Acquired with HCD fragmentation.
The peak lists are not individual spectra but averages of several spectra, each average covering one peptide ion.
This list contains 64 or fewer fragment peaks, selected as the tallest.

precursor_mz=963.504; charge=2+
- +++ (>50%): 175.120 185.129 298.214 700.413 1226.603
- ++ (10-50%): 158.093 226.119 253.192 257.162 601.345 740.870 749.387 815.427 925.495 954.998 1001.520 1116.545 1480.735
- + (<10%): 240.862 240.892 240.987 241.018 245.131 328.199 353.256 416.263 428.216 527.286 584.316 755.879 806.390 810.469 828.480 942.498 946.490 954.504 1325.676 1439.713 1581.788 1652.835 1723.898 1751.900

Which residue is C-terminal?
Arginine (R).

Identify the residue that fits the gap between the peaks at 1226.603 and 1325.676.
Between the peaks lies a gap of 99.073, matching valine (V), for which the residue mass is 99.068.

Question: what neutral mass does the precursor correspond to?
First m/z − 1.00728, then × 2: 1924.993 Da.

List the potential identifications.
LALMPQRDWDVNAAAVR (confidence 99%)

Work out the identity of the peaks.
y1+ +R (175.120), y4+ +AAV (416.263), y6+ +NA (601.345), y7+ +V (700.413), y9+ +WD (1001.520), y10+ +D (1116.545), y13++ +PQR (749.387), b2+ +LA (185.129), b3+ +L (298.214), b7+ (810.469), b8+ +D (925.495), b10+ +WD (1226.603), b11+ +V (1325.676), b12+ +N (1439.713), b13++ +A (755.879), b14+ +A (1581.788), b15+ +A (1652.835), b16+ +V (1751.900), y1-NH3+ (158.093), y2-NH3+ (257.162), y3-NH3+ (328.199), y6-NH3+ (584.316), y13-NH3+ (1480.735), y13-NH3++ (740.870), y14-NH3++ (806.390), a16+ (1723.898), prec-H2O++ (954.504), prec-NH3++ (954.998), internal-PQ (226.119), internal-LM (245.131)

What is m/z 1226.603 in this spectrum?
The peak at m/z 1226.603 is assigned to b10+, which represents the first 10 residues (LALMPQRDWD), charge 1+.

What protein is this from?
Catalase-peroxidase (katG, P13029), residues 492 to 508.

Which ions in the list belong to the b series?
b2, b3, b7, b8, b10, b11, b12, b13, b14, b15 and b16.